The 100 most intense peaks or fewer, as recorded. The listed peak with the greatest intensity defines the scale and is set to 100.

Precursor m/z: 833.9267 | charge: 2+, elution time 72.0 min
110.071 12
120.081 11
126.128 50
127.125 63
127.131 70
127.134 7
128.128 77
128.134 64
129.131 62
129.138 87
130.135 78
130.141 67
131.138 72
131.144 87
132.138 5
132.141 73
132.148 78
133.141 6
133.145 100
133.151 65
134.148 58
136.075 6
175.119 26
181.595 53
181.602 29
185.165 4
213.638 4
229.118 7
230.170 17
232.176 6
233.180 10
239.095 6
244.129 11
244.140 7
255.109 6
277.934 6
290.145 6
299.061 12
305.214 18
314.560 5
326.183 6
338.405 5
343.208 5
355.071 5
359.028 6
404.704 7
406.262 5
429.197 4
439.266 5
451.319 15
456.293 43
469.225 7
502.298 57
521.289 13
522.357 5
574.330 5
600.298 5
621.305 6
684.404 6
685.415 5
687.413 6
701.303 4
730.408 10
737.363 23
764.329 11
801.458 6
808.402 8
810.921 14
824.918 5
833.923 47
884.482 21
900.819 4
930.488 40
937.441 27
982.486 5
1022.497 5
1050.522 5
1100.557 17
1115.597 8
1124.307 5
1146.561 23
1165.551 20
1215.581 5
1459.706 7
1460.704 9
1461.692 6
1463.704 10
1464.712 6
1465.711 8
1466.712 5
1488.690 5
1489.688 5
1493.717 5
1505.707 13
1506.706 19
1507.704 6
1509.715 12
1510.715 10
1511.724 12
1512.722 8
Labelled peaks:
175.119,y1
290.145,y2
502.298,y4
730.408,y6
930.488,y8
1146.561,y10
406.262,b1
521.289,b2
737.363,b4
808.402,b5
937.441,b6
1050.522,b7
1165.551,b8
600.298,y5-NH3
824.918,precursor-H2O^2
833.923,precursor^2
429.197,DAEL internal
305.214,cleaved tag
126.128,reporter ion
127.125,reporter ion
127.131,reporter ion
127.134,reporter ion
128.128,reporter ion
128.134,reporter ion
129.131,reporter ion
129.138,reporter ion
130.135,reporter ion
130.141,reporter ion
131.138,reporter ion
131.144,reporter ion
132.138,reporter ion
132.141,reporter ion
132.148,reporter ion
133.141,reporter ion
133.145,reporter ion
133.151,reporter ion
134.148,reporter ion
Call: [TMTpro]-TDTDAELDLVS[Formyl]R (confidence 0.90)
Intensity explained: 72%
Bond coverage: 9 of 11
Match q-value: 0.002
Measured neutral mass: 1665.839 Da

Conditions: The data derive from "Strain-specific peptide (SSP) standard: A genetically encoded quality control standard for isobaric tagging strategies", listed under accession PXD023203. Sample: Mus musculus. Sample details: material: liver; mixed channels: liver from 8 mouse strains (129S1/SvImJ, A/J, C57BL/6J, CAST/EiJ, NOD/ShiLtJ, NZO/HlLtJ, PWK/PhJ, WSB/EiJ). The proteins were cleaved with trypsin. Spectra from Orbitrap Eclipse, fragmentation method HCD.